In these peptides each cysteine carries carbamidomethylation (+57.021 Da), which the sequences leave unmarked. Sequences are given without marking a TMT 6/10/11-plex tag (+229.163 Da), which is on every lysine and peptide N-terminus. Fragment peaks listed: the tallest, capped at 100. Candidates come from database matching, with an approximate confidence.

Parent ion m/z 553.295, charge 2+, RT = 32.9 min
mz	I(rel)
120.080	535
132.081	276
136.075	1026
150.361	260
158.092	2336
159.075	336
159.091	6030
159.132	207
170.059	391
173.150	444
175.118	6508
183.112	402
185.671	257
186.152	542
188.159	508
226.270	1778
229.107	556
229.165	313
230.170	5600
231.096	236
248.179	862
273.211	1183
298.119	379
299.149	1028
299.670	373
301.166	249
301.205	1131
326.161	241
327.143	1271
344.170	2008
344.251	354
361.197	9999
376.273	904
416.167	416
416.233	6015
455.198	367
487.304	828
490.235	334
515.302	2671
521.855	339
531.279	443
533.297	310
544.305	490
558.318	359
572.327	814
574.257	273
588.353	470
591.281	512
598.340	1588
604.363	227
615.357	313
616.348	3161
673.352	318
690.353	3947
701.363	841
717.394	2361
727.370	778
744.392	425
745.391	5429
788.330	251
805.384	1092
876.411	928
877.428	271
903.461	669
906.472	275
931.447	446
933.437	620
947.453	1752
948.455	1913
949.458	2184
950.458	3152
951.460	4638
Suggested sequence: ADVTEWR 99%
PTMs: only the fixed ones | Calculated mass: 1104.5767 Da | Source protein: Melanotransferrin (MELTF, P08582) | Location: 263-269 | Residues the ladder does not order: none
Assigned peaks: 361.197 (y2), 175.118 (y1), 159.091 (imm(W)), 416.233 (b2), 230.170 (whole tag), 745.391 (b5), 690.353 (y5), 616.348 (b4), 515.302 (b3), 717.394 (a5), 158.092 (y1-NH3), 344.170 (y2-NH3), 598.340 (b4-H2O), 273.211 (a1), 301.205 (b1), 805.384 (y6), 487.304 (a3), 591.281 (y4), 588.353 (a4), 490.235 (y3), 574.257 (y4-NH3), 231.096 (int(TE))

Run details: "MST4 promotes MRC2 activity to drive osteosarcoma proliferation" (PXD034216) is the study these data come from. The sample under study is from Homo sapiens. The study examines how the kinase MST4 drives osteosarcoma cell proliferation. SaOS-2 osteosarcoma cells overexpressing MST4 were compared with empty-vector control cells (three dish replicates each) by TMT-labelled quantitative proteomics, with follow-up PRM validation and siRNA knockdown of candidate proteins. Proteins were proteolysed with trypsin. The instrument was Orbitrap Fusion, and the fragmentation method was HCD.